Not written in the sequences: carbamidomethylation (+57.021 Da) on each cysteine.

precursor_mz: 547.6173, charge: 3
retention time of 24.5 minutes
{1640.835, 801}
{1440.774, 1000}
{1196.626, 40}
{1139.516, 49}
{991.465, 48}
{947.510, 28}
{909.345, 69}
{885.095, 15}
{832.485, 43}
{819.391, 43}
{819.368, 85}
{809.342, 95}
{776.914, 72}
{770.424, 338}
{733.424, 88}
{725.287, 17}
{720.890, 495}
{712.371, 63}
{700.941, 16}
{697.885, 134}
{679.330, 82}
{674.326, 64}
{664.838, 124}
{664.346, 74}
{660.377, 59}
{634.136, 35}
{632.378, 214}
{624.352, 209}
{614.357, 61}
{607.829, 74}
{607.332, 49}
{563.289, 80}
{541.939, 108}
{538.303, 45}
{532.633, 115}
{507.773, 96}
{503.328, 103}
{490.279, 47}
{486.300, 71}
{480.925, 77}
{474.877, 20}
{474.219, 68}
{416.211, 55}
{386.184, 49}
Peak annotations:
internal ATKD: 416.211
y4-17: 486.300
y4: 503.328
y9^2: 538.303
p-17^3: 541.939
y5-18: 614.357
y11^2: 624.352
y5: 632.378
y12^2: 697.885
y6: 733.424
b7: 809.342
y7: 832.485
y8: 947.510
b9-18: 991.465
p: 1640.835
Interpretation: DMFATKDVTEVTKR 99%
Chemical formula: C70H117N19O24S | Calculated mass: 1639.8240 Da | Bonds covered: 8 of 13 | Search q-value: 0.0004 | From protein: Uncharacterized protein (CHLRE_16g680000v5, A8J3U9) | Position in protein: 110-123 | Taxon: Chlamydomonas reinhardtii | Observed mass: 1639.830 Da

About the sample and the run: Origin (species): Chlamydomonas reinhardtii. Digested with trypsin. The spectra were recorded on Q Exactive.